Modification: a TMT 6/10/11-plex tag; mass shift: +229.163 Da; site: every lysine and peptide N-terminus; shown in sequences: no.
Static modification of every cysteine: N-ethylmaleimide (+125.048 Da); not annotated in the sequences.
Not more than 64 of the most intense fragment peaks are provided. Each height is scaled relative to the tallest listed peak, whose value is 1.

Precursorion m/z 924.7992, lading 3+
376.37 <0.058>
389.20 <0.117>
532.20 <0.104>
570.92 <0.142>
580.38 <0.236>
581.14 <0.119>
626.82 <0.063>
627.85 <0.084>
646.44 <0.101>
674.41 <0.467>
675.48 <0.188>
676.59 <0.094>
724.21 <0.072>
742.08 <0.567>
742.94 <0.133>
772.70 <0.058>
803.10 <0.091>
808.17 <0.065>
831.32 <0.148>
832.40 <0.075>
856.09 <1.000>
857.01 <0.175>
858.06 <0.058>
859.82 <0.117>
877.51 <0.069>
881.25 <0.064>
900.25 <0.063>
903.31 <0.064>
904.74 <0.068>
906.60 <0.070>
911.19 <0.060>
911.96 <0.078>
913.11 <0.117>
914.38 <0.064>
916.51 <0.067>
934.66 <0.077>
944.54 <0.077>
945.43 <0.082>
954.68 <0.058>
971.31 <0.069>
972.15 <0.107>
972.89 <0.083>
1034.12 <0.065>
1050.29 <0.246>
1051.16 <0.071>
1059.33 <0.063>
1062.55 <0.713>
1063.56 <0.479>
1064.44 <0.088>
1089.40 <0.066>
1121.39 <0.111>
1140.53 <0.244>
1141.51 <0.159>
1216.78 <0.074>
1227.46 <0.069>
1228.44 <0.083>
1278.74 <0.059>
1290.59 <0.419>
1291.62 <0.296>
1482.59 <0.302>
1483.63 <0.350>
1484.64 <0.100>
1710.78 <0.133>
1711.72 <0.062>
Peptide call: VMTIPYQPMPASSPVICAGGQDR
Assignment confidence: fairly confident, 90%
PTMs: only the fixed ones | Calculated monoisotopic mass: 2771.3648 Da | Precursor mass error: +4.0 ppm | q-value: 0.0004 | Source protein: Poly(rC)-binding protein 1 (Pcbp1, P60335) | Position in protein: 178-200 | Taxon: Mus musculus | Observed mass: 2771.376 Da
Peak annotations: 856.09 [y16++]; 1062.55 [b7+]; 742.08 [y14++]; 1063.56 [b7+ isotope]; 674.41 [b4+]; 1290.59 [b9+ or b22-H2O++]; 1483.63 [y14+ isotope]; 1482.59 [y14+]; 1050.29 [y19++]; 1140.53 [y10+]; 580.38 [b8++]; 675.48 [b4+ isotope]; 1141.51 [y10+ isotope]; 831.32 [y7+]; 570.92 [y10++]; 1710.78 [y16+]; 1121.39 [b18++]; 532.20 [y5+]; 646.44 [a4+]; 944.54 [y8+]; 934.66 [b6+]; 832.40 [y7+ isotope]; 1227.46 [y11+]; 916.51 [b6-H2O+]; 1711.72 [y16+ isotope]

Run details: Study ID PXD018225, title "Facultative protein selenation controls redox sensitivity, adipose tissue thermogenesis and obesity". This one is from Mus musculus. For digestion, trypsin was used. For these measurements the instrument was LTQ Orbitrap Velos and fragmentation was done by CID. MS2 resolution: low (0.5 m/z tolerance).